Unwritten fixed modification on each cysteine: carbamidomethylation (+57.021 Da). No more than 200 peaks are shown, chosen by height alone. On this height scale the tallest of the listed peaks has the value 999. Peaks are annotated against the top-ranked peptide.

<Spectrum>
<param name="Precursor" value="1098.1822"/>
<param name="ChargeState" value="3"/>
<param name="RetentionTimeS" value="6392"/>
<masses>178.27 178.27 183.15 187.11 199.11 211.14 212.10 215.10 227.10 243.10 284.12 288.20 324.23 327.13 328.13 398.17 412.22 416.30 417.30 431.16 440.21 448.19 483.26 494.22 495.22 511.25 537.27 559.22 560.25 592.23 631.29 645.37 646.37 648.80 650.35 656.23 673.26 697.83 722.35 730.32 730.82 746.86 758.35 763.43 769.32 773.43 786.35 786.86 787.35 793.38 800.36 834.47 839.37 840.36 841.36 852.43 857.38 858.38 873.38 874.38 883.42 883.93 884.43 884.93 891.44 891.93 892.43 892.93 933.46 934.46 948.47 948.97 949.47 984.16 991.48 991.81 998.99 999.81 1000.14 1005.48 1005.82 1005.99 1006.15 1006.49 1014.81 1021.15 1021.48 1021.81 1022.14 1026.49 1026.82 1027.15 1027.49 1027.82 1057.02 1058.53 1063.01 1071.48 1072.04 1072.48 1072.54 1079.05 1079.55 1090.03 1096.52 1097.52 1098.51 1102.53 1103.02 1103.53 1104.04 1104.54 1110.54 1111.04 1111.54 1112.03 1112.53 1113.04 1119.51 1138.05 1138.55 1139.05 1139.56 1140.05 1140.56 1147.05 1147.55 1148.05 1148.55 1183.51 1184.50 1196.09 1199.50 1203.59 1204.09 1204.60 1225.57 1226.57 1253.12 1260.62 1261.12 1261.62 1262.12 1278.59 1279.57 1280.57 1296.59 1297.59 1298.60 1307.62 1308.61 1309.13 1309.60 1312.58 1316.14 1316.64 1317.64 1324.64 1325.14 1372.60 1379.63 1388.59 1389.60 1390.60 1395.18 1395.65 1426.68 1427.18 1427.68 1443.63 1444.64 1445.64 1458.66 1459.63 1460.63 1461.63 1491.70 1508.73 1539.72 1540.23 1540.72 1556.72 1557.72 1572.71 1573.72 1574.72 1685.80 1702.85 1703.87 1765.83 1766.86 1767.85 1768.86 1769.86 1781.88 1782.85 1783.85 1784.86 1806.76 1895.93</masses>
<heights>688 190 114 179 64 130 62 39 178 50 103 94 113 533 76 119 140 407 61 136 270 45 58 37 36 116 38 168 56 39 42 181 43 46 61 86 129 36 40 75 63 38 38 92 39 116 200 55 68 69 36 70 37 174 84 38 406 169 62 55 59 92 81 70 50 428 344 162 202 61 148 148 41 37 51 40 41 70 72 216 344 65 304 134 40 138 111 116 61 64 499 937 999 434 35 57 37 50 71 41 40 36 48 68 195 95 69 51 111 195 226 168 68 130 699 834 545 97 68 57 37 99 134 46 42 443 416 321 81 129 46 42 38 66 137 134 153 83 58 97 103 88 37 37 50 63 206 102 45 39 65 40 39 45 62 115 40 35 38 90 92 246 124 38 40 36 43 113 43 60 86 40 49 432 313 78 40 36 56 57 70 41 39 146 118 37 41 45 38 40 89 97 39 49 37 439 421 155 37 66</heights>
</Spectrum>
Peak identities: 416.30: y_3, 645.37: y_6, 773.43: y_7, 933.46: y_8, 1096.52: y_9, 1225.57: y_10, 1388.59: y_11, 1459.63: y_12, 730.32: y_12 2+, 1572.71: y_13, 786.86: y_13 2+, 1685.80: y_14, 1782.85: y_15, 891.93: y_15 2+, 1895.93: y_16, 948.47: y_16 2+, 1063.01: y_18 2+, 1111.54: y_19 2+, 1147.05: y_20 2+, 1203.59: y_21 2+, 1260.62: y_22 2+, 1324.64: y_23 2+, 1426.68: y_25 2+, 1539.72: y_27 2+, 1026.82: y_27 3+, 215.10: b_2, 1071.48: b_10, 1765.83: y_15-NH3, 883.42: y_15-NH3 2+, 1102.53: y_19-H2O 2+, 1103.02: y_19-NH3 2+, 1138.05: y_20-H2O 2+, 1316.14: y_23-NH3 2+, 1104.54: b_11-CH4SO, 187.11: a_2, 284.12: internal PEG, 324.23: internal LPL, 327.13: internal PND, 398.17: internal APND, 431.16: internal PEGM(+15.99), 440.21: internal PNDL, 537.27: internal PNDLP, 559.22: internal PEGM(+15.99)Q, 650.35: internal PNDLPL, 673.26: internal PEGM(+15.99)QN, 328.13: internal PND M+1, 417.30: y_3 M+1, 646.37: y_6 M+1, 730.82: y_12 2+ M+1, 883.93: y_15-NH3 2+ M+1, 884.43: y_15-NH3 2+ M+2, 884.93: y_15-NH3 2+ M+3, 892.43: y_15 2+ M+1, 892.93: y_15 2+ M+2, 934.46: y_8 M+1, 948.97: y_16 2+ M+1, 949.47: y_16 2+ M+2, 1027.15: y_27 3+ M+1, 1027.49: y_27 3+ M+2, 1027.82: y_27 3+ M+3, 1072.48: b_10 M+1, 1097.52: y_9 M+1, 1103.53: y_19-NH3 2+ M+1, 1104.04: y_19-NH3 2+ M+2, 1112.03: y_19 2+ M+1, 1112.53: y_19 2+ M+2, 1113.04: y_19 2+ M+3, 1138.55: y_20-H2O 2+ M+1, 1139.05: y_20-H2O 2+ M+2, 1139.56: y_20-H2O 2+ M+3, 1147.55: y_20 2+ M+1, 1148.05: y_20 2+ M+2, 1148.55: y_20 2+ M+3, 1204.09: y_21 2+ M+1, 1204.60: y_21 2+ M+2, 1226.57: y_10 M+1, 1261.12: y_22 2+ M+1, 1261.62: y_22 2+ M+2, 1262.12: y_22 2+ M+3, 1316.64: y_23-NH3 2+ M+1, 1325.14: y_23 2+ M+1, 1389.60: y_11 M+1, 1390.60: y_11 M+2, 1427.18: y_25 2+ M+1, 1427.68: y_25 2+ M+2, 1460.63: y_12 M+1, 1461.63: y_12 M+2, 1540.23: y_27 2+ M+1, 1540.72: y_27 2+ M+2, 1573.72: y_13 M+1, 1574.72: y_13 M+2, 1783.85: y_15 M+1, 1784.86: y_15 M+2
Match: DVPEGM(+15.99)QNLAPNDLPLLAM(+31.99)EYCQGGDLRK, 85%
Modifications: oxidation on M6 and dioxidation on M19; Molecular formula: C138H222N38O49S3; Calculated monoisotopic mass: 3291.5210 Da; Precursor error: +1.1 ppm; Taxon: Homo sapiens; Precursor neutral mass: 3291.525 Da

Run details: Sample from Homo sapiens. Monomeric IKKbeta incubated with an IkBalpha peptide, crosslinked with EDC (zero-length) or BS3 (amine-reactive), digested and analysed on an Orbitrap Fusion Lumos for crosslink identification. The sample: material: recombinant IKKbeta with IkBalpha peptide. Protein cleavage by trypsin. Recorded on Orbitrap Fusion Lumos.